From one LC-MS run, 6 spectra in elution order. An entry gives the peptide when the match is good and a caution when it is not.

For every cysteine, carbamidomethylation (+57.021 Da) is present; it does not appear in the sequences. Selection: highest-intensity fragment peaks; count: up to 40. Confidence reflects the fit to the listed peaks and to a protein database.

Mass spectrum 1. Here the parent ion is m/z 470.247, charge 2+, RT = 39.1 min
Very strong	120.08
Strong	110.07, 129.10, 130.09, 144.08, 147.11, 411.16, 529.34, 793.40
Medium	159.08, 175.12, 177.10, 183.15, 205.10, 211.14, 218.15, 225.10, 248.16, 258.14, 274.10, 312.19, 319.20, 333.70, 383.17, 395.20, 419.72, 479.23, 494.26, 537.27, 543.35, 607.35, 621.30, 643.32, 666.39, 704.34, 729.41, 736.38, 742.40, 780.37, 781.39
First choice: TGDHPITAK
Reliability: confident, 99%
Bonds covered: 7 of 8 | Residues the ladder does not order: P5-I6
Peak identities: 110.07 -> H immonium; 129.10 -> y1-H2O; 130.09 -> y1-NH3; 147.11 -> y1; 159.08 -> b2; 218.15 -> y2; 274.10 -> b3; 312.19 -> int PIT; 319.20 -> y3; 333.70 -> y6++; 383.17 -> a4; 411.16 -> b4; 419.72 -> y8++; 529.34 -> y5; 621.30 -> b6; 666.39 -> y6; 704.34 -> b7-H2O

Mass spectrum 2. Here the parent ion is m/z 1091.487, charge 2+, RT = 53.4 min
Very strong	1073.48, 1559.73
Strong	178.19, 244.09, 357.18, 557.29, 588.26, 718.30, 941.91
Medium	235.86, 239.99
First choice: DQLAADMYNFMAKEGEYGK selected as M+1
Reliability: possible, 60%
Peak identities: 244.09 -> b2; 357.18 -> b3

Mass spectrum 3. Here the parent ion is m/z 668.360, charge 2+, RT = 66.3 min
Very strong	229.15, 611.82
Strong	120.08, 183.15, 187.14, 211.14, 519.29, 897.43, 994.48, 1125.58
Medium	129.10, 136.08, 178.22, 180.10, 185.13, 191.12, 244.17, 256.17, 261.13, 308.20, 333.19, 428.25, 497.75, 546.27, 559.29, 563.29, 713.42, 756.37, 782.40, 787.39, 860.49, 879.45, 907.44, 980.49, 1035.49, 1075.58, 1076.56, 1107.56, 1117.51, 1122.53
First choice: IPPLQADKEDPI
Reliability: likely, 80%
Peak identities: 183.15 -> a2; 211.14 -> b2; 229.15 -> y2; 308.20 -> b3; 563.29 -> y10++; 611.82 -> y11++; 787.39 -> y7; 897.43 -> y8-H2O; 1107.56 -> b10; 1125.58 -> y10

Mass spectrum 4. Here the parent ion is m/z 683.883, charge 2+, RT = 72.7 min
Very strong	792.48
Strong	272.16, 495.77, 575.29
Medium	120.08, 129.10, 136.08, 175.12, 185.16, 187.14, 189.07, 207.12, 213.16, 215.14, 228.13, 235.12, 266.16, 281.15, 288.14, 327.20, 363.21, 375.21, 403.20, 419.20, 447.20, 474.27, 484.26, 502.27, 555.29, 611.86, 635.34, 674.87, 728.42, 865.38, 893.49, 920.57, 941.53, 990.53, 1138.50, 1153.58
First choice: Q(-nh3)TPHKPFLLFR
Reliability: unlikely, 30%
Peak identities: 120.08 -> F immonium; 175.12 -> y1; 363.21 -> int PHK; 419.20 -> a4; 447.20 -> b4; 575.29 -> b5; 674.87 -> p-H2O++; 792.48 -> y6; 920.57 -> y7

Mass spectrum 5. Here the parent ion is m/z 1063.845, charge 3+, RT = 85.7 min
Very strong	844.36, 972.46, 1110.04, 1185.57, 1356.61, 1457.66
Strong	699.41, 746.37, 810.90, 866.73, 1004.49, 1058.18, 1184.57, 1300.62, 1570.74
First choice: RPSCDIDKPPPNIELTGN(deam)GYNELTGQFR
Reliability: possible, 60%
Peak identities: 844.36 -> b7; 972.46 -> b8; 1058.18 -> p-NH3+++; 1184.57 -> y10; 1185.57 -> y10 isotope; 1356.61 -> y12; 1457.66 -> y13; 1570.74 -> y14

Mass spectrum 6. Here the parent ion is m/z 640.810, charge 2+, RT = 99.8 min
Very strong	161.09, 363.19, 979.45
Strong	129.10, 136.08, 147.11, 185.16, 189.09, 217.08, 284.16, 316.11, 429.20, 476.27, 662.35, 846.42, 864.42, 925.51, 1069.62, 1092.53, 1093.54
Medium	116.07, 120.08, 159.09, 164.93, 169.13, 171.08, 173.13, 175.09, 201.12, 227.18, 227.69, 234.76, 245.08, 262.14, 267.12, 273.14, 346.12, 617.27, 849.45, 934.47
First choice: TSLDW(ox)WITDK
Reliability: likely, 75%
Peak identities: 129.10 -> y1-H2O; 147.11 -> y1; 159.09 -> W immonium; 161.09 -> a2; 171.08 -> b2-H2O; 173.13 -> int SL-CO; 189.09 -> b2; 201.12 -> int SL; 217.08 -> int TD; 262.14 -> y2; 284.16 -> b3-H2O; 363.19 -> y3; 476.27 -> y4; 617.27 -> int LDW(ox)W; 662.35 -> y5; 846.42 -> y6-H2O; 864.42 -> y6; 979.45 -> y7; 1092.53 -> y8; 1093.54 -> y8 isotope

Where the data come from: The sample originates from Homo sapiens. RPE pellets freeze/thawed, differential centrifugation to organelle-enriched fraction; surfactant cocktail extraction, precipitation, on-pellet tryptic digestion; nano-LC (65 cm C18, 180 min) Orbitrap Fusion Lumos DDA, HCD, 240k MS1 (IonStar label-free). Protein cleavage by trypsin. The experiment used Orbitrap Fusion Lumos as its mass spectrometer.